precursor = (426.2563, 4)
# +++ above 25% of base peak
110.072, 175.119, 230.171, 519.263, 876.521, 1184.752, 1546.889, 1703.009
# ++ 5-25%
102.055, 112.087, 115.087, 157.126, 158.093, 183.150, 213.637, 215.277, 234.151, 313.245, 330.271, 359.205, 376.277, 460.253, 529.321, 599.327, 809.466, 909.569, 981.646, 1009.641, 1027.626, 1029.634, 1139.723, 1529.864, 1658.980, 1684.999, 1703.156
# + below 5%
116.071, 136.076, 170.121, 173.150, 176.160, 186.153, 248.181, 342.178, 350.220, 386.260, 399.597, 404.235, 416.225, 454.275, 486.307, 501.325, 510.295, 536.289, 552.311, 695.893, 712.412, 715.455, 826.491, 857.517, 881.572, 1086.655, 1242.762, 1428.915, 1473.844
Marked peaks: intact tag at 230.171, b4 at 876.521, b3 at 519.263, y1 at 175.119, y3 at 359.205, y7-17 at 809.466, y4 at 460.253, immonium R-17 at 112.087, y5-17 at 599.327, y1-17 at 158.093, y6-17 at 712.412, y7 at 826.491, b6 at 1086.655, y3-17 at 342.178, b2 at 404.235, b7 at 1242.762
First choice: (+229.16)-SSDK(+229.16)PIRTPSR
Est. probability: 99%
PTMs: a TMT 6/10/11-plex tag on the N-terminus and a TMT 6/10/11-plex tag on K4 | Precursor mass error: +1.3 ppm | Bond coverage: 7 of 10 | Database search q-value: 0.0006 | Protein's organism: Homo sapiens | Order taken from the database: S1-S2, P5-I6, P9-S10

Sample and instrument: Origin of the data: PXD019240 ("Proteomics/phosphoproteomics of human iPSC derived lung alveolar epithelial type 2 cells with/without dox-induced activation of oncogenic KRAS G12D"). The sample analysed here came from Homo sapiens. Recorded for this sample: strain: iPSC line with NKX2-1 GFP and SFTPC tdTomato reporters; material: iPSC-derived alveolar epithelial type 2 cells; genotype: doxycycline-inducible KRAS G12D in AAVS1; extract: whole proteome; tmt mix: doxycycline vs vehicle. The protease here was trypsin. The measurements were made on Q Exactive HF-X. The software merged each recognised isotope cluster into one peak at charge 1.